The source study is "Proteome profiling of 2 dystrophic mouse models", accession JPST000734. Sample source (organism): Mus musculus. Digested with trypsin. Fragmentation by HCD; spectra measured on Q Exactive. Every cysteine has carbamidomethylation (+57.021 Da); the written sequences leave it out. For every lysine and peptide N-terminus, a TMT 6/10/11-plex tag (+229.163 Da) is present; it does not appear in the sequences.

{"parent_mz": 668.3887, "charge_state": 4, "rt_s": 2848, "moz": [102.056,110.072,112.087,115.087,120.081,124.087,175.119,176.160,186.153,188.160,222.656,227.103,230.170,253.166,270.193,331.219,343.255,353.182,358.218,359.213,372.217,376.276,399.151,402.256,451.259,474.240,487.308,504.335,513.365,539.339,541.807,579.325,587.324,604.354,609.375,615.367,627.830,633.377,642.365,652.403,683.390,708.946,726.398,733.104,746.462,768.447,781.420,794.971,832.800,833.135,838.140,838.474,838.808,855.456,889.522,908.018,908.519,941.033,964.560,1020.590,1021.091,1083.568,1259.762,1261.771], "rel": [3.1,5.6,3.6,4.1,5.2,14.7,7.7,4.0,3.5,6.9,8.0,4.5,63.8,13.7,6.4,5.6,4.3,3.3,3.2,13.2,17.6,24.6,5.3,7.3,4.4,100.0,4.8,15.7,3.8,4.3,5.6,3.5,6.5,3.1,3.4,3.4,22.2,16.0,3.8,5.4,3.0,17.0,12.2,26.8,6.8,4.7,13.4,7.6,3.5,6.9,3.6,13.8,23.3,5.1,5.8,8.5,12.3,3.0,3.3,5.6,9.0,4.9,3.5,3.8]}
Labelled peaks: 376.276 (y1 +K) | 504.335 (y2 +Q) | 633.377 (y3 +E) | 746.462 (y4 +I) | 889.522 (y5 +E[+14.0157]) | 652.403 (y7 2+ +GK) | 708.946 (y8 2+ +L) | 794.971 (y10 2+ +GD) | 908.018 (y12 2+ +PE) | 964.560 (y13 2+ +L) | 733.104 (y15 3+ +LR) | 359.213 (b1 +E) | 474.240 (b2 +D) | 587.324 (b3 +L) | 372.217 (b4 2+ +R) | 541.807 (b7 2+ +LPE) | 627.830 (b9 2+ +GD) | 642.365 (b13 3+) | 487.308 (y2-NH3) | 615.367 (y3-H2O) | 726.398 (b4-NH3) | 331.219 (a1) | 227.103 (internal-PE) | 270.193 (internal-LR) | 399.151 (internal-PEGD) | 102.056 (immonium E) | 112.087 (immonium R-NH3) | 230.170 (cleaved tag) | 908.519 (y12 2+ isotope)
Peptide call: EDLRLPEGDLGKE[+14.0157]IEQK
Posterior probability: 0.90
Modified residues: methylation on E13; Mass error: +1.8 ppm; Matched intensity: 66%; Bond coverage: 13 of 16; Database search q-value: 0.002; Source protein: Eukaryotic translation initiation factor 5A-1 (Eif5a, P63242); Measured neutral mass: 2669.526 Da